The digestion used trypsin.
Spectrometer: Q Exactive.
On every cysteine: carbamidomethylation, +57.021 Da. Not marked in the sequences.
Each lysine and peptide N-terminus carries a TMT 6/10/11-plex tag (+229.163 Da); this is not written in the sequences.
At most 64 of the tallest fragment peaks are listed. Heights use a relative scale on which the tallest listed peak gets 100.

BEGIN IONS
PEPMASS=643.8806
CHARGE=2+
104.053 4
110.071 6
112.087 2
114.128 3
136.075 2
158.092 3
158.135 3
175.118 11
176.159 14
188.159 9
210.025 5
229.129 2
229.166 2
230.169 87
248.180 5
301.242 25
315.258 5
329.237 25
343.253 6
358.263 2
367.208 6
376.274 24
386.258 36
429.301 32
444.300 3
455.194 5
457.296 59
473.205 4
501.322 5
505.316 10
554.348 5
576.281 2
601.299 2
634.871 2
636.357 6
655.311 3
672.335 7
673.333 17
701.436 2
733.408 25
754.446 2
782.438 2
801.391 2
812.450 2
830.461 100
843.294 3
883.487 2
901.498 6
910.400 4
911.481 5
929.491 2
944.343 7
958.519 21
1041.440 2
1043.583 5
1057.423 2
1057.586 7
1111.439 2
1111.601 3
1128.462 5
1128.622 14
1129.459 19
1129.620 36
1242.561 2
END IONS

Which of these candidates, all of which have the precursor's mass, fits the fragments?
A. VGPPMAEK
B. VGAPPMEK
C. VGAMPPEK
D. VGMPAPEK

VGAPPMEK, candidate B. Matching b and y ions: 8 for A, 14 for B, 10 for C and 8 for D.

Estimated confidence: 99%
Ion assignments: {"imm. M": 104.053, "cleaved tag": 230.169, "a1+": 301.242, "b1+": 329.237, "a2+": 358.263, "y4++": 367.208, "y1+": 376.274, "b2+": 386.258, "a3+": 429.301, "int PPME": 455.194, "b3+": 457.296, "y2+": 505.316, "b4+": 554.348, "precursor-H2O++": 634.871, "y3+": 636.357, "y4+": 733.408, "a6+": 754.446, "b6+": 782.438, "y5-H2O+": 812.450, "y5+": 830.461, "y6-H2O+": 883.487, "y6+": 901.498, "b7+": 911.481, "y7+": 958.519}